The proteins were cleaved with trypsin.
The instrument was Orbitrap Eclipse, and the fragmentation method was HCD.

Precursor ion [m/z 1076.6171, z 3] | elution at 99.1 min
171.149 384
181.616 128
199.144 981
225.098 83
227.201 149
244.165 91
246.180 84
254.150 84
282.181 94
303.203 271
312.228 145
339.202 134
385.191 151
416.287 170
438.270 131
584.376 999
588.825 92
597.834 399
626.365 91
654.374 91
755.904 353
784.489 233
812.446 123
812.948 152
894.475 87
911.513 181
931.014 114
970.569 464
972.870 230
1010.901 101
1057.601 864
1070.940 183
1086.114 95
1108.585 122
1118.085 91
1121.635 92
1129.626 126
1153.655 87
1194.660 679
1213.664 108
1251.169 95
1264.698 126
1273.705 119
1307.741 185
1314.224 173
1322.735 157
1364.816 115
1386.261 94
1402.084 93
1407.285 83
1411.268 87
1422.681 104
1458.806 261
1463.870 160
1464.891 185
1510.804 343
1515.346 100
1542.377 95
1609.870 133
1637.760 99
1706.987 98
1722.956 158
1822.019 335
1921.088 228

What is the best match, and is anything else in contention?
  VVLPMNSQIRILVTAADVIHSWTVPALGVK, 0.99

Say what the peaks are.
y2 (246.180), y3 (303.203), y4 (416.287), y5 2+ (244.165), y6 (584.376), y8 (784.489), y9 (970.569), y10 (1057.601), y11 (1194.660), y11 2+ (597.834), y12 (1307.741), y27 2+ (1458.806), y27 3+ (972.870), y28 2+ (1515.346), b2 (199.144), b3 (312.228), b11 2+ (626.365), b12 (1364.816), b13 (1463.870), b16 (1706.987), b17 (1822.019), b17 2+ (911.513), b18 (1921.088), b20 2+ (1086.114), b21 2+ (1129.626), b24 2+ (1322.735), y11-H2O 2+ (588.825), b22-H2O 2+ (1213.664), b24-NH3 2+ (1314.224), a2 (171.149), prec-NH3 3+ (1070.940), internal HS (225.098), internal PAL (282.181), internal PALG (339.202), internal PALGV (438.270)